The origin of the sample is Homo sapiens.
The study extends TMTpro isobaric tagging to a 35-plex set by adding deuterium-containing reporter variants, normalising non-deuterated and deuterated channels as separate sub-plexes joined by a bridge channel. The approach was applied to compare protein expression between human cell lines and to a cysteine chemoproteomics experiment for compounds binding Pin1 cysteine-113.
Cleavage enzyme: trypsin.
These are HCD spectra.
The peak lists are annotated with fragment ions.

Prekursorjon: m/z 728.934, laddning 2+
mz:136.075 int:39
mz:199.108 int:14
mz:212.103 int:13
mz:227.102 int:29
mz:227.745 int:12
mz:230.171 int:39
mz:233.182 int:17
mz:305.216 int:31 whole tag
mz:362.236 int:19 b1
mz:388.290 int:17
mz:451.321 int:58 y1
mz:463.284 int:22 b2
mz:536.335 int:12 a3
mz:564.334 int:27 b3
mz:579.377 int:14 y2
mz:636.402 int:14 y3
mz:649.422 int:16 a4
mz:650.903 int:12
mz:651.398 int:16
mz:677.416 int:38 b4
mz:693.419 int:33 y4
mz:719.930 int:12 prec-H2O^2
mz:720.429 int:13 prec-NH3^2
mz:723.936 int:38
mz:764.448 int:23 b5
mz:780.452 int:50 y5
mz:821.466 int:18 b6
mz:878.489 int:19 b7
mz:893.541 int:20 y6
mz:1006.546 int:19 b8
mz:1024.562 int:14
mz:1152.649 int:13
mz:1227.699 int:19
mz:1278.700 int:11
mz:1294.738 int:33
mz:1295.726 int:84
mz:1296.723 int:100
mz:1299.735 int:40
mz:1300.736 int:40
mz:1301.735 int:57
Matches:
1) (tmtpro)-GTTLSGGQK(tmtpro) - very strong, 99%
Modified residues: a TMTpro tag on the N-terminus and a TMTpro tag on K9 | Elemental formula: C50[13C]14H111N13[15N]4O20 | Calculated mass: 1455.8542 Da | Matched intensity: 41% | Bonds covered: 8 of 8 | Precursor neutral mass: 1455.853 Da